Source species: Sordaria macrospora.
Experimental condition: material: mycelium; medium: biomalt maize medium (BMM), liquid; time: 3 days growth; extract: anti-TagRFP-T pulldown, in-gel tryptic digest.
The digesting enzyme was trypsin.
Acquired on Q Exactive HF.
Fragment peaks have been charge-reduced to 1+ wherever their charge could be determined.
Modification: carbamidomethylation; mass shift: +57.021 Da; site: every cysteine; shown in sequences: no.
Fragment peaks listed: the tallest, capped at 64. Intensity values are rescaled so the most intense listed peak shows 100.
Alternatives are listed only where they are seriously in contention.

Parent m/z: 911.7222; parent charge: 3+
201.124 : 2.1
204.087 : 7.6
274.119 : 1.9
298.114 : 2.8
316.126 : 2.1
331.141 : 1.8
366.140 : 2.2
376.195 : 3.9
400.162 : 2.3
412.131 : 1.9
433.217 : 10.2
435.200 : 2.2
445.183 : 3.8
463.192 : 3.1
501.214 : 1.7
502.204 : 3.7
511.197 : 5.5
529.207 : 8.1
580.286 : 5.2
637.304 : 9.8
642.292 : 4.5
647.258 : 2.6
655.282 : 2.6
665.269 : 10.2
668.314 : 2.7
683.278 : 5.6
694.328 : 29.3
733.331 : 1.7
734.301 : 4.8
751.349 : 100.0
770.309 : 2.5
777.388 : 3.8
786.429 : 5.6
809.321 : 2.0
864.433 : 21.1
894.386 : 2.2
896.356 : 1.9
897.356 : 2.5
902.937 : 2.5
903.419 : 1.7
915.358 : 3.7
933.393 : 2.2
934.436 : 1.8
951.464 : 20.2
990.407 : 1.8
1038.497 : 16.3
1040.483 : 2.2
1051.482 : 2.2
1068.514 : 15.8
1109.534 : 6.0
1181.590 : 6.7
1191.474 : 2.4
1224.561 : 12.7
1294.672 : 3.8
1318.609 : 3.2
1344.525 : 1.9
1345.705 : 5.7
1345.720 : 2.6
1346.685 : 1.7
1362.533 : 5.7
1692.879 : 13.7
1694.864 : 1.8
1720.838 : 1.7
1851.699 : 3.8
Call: no reliable match
Measured neutral mass: 2732.145 Da